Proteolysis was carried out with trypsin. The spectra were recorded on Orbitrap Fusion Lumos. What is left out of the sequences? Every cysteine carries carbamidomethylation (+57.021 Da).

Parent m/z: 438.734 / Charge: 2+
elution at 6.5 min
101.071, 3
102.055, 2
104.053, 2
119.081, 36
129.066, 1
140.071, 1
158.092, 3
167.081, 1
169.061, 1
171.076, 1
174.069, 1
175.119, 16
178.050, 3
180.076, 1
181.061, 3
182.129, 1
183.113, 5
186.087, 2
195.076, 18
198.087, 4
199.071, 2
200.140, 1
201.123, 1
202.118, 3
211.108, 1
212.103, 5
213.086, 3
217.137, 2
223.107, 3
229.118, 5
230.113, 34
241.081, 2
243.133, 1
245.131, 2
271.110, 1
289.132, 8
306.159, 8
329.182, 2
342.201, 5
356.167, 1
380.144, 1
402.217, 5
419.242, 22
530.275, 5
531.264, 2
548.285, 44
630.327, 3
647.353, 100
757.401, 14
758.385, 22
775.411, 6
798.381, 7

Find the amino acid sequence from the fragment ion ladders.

The neutral mass is 875.453 Da for the 2+ precursor at m/z 438.734.

y series, C-terminal residue first, counted from water plus a proton (19.018):
y1 175.119: +156.101 = R
y2 306.159: +131.040 = M
y3 419.242: +113.083 = L/I
y4 548.285: +129.043 = E
y5 647.353: +99.068 = V
y6 775.411: +128.058 = Q
Remaining mass between the last y ion and MH+: 101.05 = T

Beginning at a proton (1.007), read the b ions from the N-terminus:
b2 230.113: +229.106 = possibly Q + T
b3 329.182: +99.069 = V

Match = TQVELMR, mass (calc.) = 875.453 Da. The mass differences alone cannot distinguish L from I.

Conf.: secure, 99%
Identified fragments:
175.119 y1
306.159 y2
419.242 y3
548.285 y4
647.353 y5
775.411 y6
230.113 b2
329.182 b3
158.092 y1-NH3
289.132 y2-NH3
402.217 y3-NH3
530.275 y4-H2O
630.327 y5-NH3
757.401 y6-H2O
758.385 y6-NH3
212.103 b2-H2O
213.086 b2-NH3
202.118 a2
201.123 int(VE-CO)
211.108 int(VE-H2O)
217.137 int(LM-CO)
229.118 int(VE)
243.133 int(EL)
245.131 int(LM)
342.201 int(VEL)
101.071 imm. Q
102.055 imm. E
104.053 imm. M